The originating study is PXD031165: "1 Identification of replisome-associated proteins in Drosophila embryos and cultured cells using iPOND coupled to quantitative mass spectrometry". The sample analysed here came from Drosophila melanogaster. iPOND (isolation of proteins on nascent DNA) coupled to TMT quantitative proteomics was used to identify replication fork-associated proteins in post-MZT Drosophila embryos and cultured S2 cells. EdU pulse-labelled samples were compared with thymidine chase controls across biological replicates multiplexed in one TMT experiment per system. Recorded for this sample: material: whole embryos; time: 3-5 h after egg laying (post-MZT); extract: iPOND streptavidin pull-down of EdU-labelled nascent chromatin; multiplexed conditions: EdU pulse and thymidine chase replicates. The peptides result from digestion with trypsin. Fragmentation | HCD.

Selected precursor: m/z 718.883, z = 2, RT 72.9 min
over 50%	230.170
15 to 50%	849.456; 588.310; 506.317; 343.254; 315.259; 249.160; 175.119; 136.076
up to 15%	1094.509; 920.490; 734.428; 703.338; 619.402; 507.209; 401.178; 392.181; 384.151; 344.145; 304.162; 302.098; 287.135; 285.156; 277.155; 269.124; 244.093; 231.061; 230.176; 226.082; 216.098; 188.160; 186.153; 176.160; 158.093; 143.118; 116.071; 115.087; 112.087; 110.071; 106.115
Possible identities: {"(tmt)-IYIDDAVNER": "confident"}
Chemical formula: C60[13C]4H102N15[15N]O21 | Monoisotopic mass: 1435.7510 Da | Explained intensity: 85% | Bonds covered: 8 of 9 | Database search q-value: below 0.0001 | Protein's organism: Drosophila melanogaster | Neutral mass: 1435.751 Da
Matched peaks: 112.09 (imm. R-NH3); 136.08 (imm. Y); 158.09 (y(1)-NH3); 175.12 (y(1)); 216.10 (internal NE-CO); 226.08 (internal NE-H2O); 230.17 (whole tag); 231.06 (internal DD); 244.09 (internal NE); 249.16 (internal YI-CO); 277.16 (internal YI); 285.16 (internal AVN); 287.14 (y(2)-NH3); 302.10 (internal DDA); 304.16 (y(2)); 315.26 (a(1)); 343.25 (b(1)); 344.15 (internal IDD); 392.18 (internal YID); 401.18 (y(3)-NH3); 506.32 (b(2)); 507.21 (internal YIDD); 588.31 (y(5)); 619.40 (b(3)); 703.34 (y(6)); 734.43 (b(4)); 849.46 (b(5)); 920.49 (b(6)); 1094.51 (y(9))